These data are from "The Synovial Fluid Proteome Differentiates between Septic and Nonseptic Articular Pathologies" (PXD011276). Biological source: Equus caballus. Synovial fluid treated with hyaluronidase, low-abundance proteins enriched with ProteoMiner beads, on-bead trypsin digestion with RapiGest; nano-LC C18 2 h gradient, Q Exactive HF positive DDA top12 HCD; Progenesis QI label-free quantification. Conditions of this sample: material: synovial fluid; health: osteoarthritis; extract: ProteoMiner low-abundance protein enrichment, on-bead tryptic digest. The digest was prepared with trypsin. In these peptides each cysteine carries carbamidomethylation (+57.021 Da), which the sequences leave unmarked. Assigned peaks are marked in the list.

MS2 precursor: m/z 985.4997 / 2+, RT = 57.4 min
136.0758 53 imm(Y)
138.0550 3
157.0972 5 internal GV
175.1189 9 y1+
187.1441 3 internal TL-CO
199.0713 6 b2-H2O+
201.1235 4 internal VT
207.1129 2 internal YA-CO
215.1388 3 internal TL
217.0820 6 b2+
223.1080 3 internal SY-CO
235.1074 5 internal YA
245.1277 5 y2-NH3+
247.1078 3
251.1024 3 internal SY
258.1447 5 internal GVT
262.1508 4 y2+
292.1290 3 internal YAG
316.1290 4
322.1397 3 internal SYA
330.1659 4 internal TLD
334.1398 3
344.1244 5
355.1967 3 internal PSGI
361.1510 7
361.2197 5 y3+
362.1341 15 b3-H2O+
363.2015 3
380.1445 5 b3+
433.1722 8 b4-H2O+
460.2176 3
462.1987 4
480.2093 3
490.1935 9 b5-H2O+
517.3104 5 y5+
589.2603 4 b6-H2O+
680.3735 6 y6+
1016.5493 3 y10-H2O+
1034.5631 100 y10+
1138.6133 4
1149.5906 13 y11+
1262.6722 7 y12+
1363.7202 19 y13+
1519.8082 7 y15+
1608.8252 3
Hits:
1. ESYAGVTLDPSGIYGVVSR, almost certain
Formula: C87H136N22O30
Calculated monoisotopic mass: 1968.9793 Da
Intensity explained: 88%
Backbone bonds with an ion: 12 of 18
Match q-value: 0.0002
Taxon: Equus caballus